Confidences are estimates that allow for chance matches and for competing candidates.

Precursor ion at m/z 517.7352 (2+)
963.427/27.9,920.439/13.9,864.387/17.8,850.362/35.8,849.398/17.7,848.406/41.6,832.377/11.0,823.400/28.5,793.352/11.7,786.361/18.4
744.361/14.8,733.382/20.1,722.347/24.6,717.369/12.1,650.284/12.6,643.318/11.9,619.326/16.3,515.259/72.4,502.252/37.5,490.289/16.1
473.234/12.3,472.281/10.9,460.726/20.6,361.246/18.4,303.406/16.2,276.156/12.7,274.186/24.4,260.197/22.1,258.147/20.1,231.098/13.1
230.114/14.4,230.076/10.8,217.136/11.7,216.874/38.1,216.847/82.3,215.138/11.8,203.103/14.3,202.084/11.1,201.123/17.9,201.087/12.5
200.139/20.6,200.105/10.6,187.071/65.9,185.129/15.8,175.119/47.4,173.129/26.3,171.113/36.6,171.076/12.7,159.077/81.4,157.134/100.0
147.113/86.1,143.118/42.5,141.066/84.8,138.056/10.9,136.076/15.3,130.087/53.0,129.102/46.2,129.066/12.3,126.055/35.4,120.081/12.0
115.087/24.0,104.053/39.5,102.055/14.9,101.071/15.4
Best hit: ADDNEETIK
Match probability: 99%
Other candidates: none found
Elemental formula: C41H67N11O20
Calculated mass: 1033.4564 Da
Precursor mass error: -0.5 ppm
Explained intensity: 29%
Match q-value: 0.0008
Precursor neutral mass: 1033.456 Da
Stretches of unproven order: none
Assignments:
963.427/27.9 (y8),920.439/13.9 (?),864.387/17.8 (?),850.362/35.8 (?),849.398/17.7 (?),848.406/41.6 (y7),832.377/11.0 (?),823.400/28.5 (?),793.352/11.7 (?),786.361/18.4 (?)
744.361/14.8 (?),733.382/20.1 (y6),722.347/24.6 (?),717.369/12.1 (?),650.284/12.6 (?),643.318/11.9 (?),619.326/16.3 (y5),515.259/72.4 (?),502.252/37.5 (?),490.289/16.1 (y4)
473.234/12.3 (?),472.281/10.9 (y4-18),460.726/20.6 (?),361.246/18.4 (y3),303.406/16.2 (?),276.156/12.7 (?),274.186/24.4 (?),260.197/22.1 (y2),258.147/20.1 (?),231.098/13.1 (?)
230.114/14.4 (?),230.076/10.8 (?),217.136/11.7 (?),216.874/38.1 (?),216.847/82.3 (?),215.138/11.8 (?),203.103/14.3 (?),202.084/11.1 (?),201.123/17.9 (?),201.087/12.5 (?)
200.139/20.6 (?),200.105/10.6 (?),187.071/65.9 (b2),185.129/15.8 (?),175.119/47.4 (?),173.129/26.3 (?),171.113/36.6 (?),171.076/12.7 (?),159.077/81.4 (a2),157.134/100.0 (?)
147.113/86.1 (y1),143.118/42.5 (?),141.066/84.8 (?),138.056/10.9 (?),136.076/15.3 (?),130.087/53.0 (y1-17),129.102/46.2 (y1-18),129.066/12.3 (?),126.055/35.4 (?),120.081/12.0 (?)
115.087/24.0 (?),104.053/39.5 (?),102.055/14.9 (immonium E),101.071/15.4 (?)

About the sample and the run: Cleaved with trypsin. Ions fragmented via HCD.